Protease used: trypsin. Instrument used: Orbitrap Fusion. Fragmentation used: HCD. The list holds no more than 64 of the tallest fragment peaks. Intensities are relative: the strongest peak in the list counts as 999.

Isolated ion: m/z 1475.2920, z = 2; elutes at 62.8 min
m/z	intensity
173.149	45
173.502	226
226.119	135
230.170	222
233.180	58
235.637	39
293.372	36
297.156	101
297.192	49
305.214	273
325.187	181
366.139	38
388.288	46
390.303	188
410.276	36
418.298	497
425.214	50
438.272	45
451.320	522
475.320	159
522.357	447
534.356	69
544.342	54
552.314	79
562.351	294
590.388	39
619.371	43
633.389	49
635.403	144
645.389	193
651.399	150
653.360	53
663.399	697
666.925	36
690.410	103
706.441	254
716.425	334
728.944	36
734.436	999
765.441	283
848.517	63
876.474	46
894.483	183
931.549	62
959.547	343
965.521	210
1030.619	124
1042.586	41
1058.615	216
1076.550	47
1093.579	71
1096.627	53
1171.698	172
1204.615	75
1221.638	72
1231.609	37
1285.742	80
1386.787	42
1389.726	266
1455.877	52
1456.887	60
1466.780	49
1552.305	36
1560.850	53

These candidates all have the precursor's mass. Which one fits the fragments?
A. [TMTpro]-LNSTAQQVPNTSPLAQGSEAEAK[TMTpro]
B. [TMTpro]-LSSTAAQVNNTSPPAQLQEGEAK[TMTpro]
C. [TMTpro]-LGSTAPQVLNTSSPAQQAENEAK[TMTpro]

It is C, [TMTpro]-LGSTAPQVLNTSSPAQQAENEAK[TMTpro]. The counts of b and y ions that match are 5 for A, 6 for B and 20 for C.

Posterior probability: 99%
Matched peaks: 226.12: PQ internal, 297.16: APQ internal, 305.21: whole tag, 325.19: PQV internal, 390.30: a1, 418.30: b1, 425.21: PAQQ internal, 438.27: PQVL internal, 451.32: y1, 475.32: b2, 522.36: y2, 534.36: a3, 544.34: b3-H2O, 552.31: PQVLN internal, 562.35: b3, 633.39: y3-H2O, 635.40: a4, 645.39: b4-H2O, 651.40: y3, 653.36: PQVLNT internal, 663.40: b4, 706.44: a5, 716.43: b5-H2O, 734.44: b5, 765.44: y4, 876.47: y5-H2O, 894.48: y5, 931.55: a7, 959.55: b7, 965.52: y6, 1030.62: a8, 1058.62: b8, 1076.55: y7-NH3, 1093.58: y7, 1171.70: b9, 1204.62: y8-NH3, 1221.64: y8, 1285.74: b10, 1386.79: b11, 1389.73: y10, 1466.78: parent-NH3++, 1560.85: b13